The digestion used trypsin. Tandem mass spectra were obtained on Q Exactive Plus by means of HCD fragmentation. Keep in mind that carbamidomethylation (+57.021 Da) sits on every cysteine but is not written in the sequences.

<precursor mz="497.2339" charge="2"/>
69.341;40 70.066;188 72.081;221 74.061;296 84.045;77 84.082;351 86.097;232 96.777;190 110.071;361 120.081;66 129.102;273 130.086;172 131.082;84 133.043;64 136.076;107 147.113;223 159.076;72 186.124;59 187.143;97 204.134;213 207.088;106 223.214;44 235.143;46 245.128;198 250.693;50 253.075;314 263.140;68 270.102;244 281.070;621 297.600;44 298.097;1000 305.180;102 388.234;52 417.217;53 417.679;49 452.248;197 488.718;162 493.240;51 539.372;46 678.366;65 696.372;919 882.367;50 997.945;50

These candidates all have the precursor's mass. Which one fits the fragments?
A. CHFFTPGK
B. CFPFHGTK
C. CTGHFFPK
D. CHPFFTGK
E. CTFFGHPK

D, which is CHPFFTGK. Matched b and y ions per candidate: 5 for A, 3 for B, 2 for C, 7 for D and 2 for E.

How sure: firm
Fragment matches: 147.113 = y1 | 204.134 = y2 | 305.180 = y3 | 452.248 = y4 | 696.372 = y6 | 417.217 = y7++ | 298.097 = b2 | 129.102 = y1-H2O | 130.086 = y1-NH3 | 186.124 = y2-H2O | 678.366 = y6-H2O | 133.043 = a1 | 270.102 = a2 | 488.718 = prec-NH3++ | 131.082 = internal-TG-CO | 159.076 = internal-TG | 245.128 = internal-PF | 70.066 = immonium P | 74.061 = immonium T | 84.082 = immonium K-NH3 | 110.071 = immonium H | 120.081 = immonium F